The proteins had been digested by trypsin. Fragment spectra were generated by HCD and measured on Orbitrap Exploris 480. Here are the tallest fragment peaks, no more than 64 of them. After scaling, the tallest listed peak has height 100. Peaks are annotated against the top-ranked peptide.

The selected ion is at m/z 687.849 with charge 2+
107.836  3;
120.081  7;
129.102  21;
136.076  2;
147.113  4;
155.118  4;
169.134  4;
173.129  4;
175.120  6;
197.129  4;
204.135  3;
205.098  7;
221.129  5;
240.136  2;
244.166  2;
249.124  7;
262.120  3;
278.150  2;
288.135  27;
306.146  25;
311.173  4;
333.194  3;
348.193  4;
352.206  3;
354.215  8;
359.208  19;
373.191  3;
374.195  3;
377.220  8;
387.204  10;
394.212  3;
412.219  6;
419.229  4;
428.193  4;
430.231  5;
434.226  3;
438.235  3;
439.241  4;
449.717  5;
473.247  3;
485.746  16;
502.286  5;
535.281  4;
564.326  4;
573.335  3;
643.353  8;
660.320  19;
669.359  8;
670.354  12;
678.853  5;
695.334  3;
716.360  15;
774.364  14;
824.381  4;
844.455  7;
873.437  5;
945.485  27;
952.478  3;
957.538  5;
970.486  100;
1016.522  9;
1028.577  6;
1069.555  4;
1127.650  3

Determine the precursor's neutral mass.
Neutral mass = 2 × (m/z − 1.00728) = 1373.683 Da.

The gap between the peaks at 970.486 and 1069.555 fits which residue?
Taking the difference yields 99.069, in agreement with valine (V), residue mass 99.068.

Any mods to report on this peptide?
Nope.

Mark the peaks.
970.486: y_9
288.135: b_3-H2O
306.146: b_3
129.102: y_1-H2O
660.320: y_6
485.746: y_9²⁺
774.364: y_7
387.204: b_4-H2O
120.081: imm F
205.098: b_2
873.437: y_8
197.129: int. VP
535.281: y_10²⁺
311.173: int. PVN
169.134: int. VP-CO
147.113: y_1
1069.555: y_10
434.226: y_4
952.478: y_9-H2O
278.150: a_3

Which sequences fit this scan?
FGTVPVNPESAEK (near certain)
Probable co-eluting peptide: TFVALKPDTVER (2+, m/z 688.38): y_1 175.120, b_2 249.124, b_3 348.193, b_4 419.229, y_6 716.360, y_7 844.455, y_8 957.538, y_9 1028.577, y_10 1127.650